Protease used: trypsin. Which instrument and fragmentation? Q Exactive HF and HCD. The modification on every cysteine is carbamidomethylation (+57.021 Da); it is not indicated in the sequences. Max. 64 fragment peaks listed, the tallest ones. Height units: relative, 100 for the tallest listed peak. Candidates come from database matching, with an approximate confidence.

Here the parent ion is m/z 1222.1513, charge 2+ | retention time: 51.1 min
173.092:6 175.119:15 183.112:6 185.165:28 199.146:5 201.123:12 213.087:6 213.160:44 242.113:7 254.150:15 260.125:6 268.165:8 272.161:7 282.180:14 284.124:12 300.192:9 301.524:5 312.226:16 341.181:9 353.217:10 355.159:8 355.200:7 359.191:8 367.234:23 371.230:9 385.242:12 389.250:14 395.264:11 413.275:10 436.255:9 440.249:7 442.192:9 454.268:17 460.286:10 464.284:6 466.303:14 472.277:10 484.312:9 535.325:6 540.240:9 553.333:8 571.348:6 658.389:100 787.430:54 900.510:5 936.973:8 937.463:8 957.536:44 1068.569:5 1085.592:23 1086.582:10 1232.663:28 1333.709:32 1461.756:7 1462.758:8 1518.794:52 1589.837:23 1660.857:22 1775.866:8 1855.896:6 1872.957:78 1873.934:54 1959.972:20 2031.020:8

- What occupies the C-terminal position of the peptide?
  Arginine (R).

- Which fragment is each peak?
  y(1) +R (175.12), y(3) +TI (389.25), y(4) +A (460.29), y(6) +PT (658.39), y(7) +E (787.43), y(8) +I (900.51), y(9) +G (957.54), y(10) +Q (1085.59), y(11) +F (1232.66), y(12) +T (1333.71), y(13) +Q (1461.76), y(14) +G (1518.79), y(15) +A (1589.84), y(16) +A (1660.86), y(17) +D (1775.87), y(18) +P (1872.96), y(18)++ (936.97), y(19) +S (1959.97), y(20) +A (2031.02), b(2) +IV (213.16), b(3) +V (312.23), b(4) +T (413.28), b(5) +A (484.31), b(6) +S (571.35), y(10)-NH3 (1068.57), y(18)-NH3 (1855.90), b(4)-H2O (395.26), b(5)-H2O (466.30), b(6)-H2O (553.33), a(2) (185.17), int(TA) (173.09), int(VT-H2O) (183.11), int(VV) (199.15), int(VT) (201.12), int(PD) (213.09), int(TAS-H2O) (242.11), int(VTA-H2O) (254.15), int(TAS) (260.13), int(VTA) (272.16), int(VVT-H2O) (282.18), int(PDA) (284.12), int(VVT) (300.19), int(PDAA) (355.16), int(VTAS) (359.19), int(VVTA) (371.23), int(PDAAGQ) (540.24), y(13) isotope (1462.76)

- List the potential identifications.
  1. IVVTASPDAAGQTFQGIEPTATIR, probability 0.85
2. IVVTASPDAAGQTFQGIEPTATLR, probability 0.15
Mass alone cannot separate the I and L versions.

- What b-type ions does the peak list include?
  b2, b3, b4, b5 and b6.

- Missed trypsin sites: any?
  Missed sites: 0.

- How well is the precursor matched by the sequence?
  A theoretical m/z of 1222.1450 puts the error at +5.2 ppm.